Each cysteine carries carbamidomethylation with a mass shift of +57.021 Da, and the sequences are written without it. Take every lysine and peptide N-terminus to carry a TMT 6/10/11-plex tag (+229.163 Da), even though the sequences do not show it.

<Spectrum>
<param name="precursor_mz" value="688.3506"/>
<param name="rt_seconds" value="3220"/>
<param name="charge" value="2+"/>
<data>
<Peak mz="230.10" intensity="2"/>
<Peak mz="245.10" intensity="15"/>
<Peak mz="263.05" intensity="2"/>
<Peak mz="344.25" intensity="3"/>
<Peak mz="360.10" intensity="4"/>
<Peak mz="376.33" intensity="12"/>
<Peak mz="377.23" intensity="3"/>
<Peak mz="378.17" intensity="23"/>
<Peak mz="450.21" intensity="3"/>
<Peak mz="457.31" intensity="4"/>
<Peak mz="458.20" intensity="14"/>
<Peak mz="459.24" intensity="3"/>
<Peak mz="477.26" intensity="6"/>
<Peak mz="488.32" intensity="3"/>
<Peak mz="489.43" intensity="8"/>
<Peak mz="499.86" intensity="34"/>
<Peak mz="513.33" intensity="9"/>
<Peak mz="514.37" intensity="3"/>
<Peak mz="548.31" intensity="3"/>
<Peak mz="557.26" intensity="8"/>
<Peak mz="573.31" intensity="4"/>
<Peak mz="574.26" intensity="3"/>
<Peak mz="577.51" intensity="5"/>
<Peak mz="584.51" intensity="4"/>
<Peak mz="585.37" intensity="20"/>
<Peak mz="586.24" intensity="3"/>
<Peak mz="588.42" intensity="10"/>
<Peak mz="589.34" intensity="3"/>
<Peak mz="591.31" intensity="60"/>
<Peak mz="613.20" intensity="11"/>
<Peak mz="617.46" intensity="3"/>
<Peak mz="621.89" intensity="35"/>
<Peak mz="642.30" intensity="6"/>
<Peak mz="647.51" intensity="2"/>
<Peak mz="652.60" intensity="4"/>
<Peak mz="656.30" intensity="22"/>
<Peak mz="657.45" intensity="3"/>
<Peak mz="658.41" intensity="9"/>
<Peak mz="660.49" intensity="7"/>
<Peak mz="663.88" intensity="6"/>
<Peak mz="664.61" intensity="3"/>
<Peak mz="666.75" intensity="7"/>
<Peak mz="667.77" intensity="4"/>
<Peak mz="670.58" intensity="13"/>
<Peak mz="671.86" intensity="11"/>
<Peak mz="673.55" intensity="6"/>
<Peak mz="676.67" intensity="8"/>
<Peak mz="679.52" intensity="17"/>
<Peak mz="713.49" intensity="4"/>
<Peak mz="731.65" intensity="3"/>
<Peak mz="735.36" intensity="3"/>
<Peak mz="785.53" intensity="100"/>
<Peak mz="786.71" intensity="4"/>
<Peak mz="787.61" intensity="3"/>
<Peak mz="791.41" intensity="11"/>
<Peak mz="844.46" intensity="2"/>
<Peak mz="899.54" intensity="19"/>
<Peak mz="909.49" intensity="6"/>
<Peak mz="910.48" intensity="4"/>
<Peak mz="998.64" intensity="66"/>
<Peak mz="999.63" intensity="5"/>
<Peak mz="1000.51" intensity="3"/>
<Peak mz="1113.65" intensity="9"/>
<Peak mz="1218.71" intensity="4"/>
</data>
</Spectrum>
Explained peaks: 785.53 b5+; 998.64 b7+; 591.31 y5+; 378.17 y3+; 585.37 b3+; 899.54 b6+; 679.52 p-H2O++; 245.10 y2-H2O+; 791.41 y7+; 1113.65 b8+; 658.41 a4+; 557.26 a3+; 477.26 y4+; 999.63 b7+ 13C; 573.31 y5-H2O+; 457.31 b2+; 360.10 y3-H2O+; 786.71 b5+ 13C; 344.25 b1+; 586.24 b3+ 13C; 263.05 y2+
Best candidate: NLQTVNVDEN(+0.98)
Estimated probability: 0.98
Modified residues: deamidation on N10
Calculated mass: 1374.6830 Da
Cleavages seen: 7 of 9
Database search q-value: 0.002
Protein's organism: Homo sapiens

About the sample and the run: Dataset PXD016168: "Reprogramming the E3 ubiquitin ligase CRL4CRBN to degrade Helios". Organism(s): Homo sapiens. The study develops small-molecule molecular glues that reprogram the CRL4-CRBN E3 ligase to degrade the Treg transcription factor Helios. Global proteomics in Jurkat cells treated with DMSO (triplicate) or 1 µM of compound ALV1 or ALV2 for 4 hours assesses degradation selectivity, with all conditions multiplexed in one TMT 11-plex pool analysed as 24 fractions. Sample conditions: run type: fraction series; strain: Jurkat; material: cells; health: T-cell acute lymphoblastic leukemia cell line; time: 4 hours; tmt channels: vehicle (DMSO) x3, ALV1 1 µM, ALV2 1 µM; fraction: 10. The enzyme used for digestion was trypsin. The instrument was Orbitrap Fusion Lumos, and the fragmentation method was CID. The fragment scans are low resolution (about ±0.5 m/z).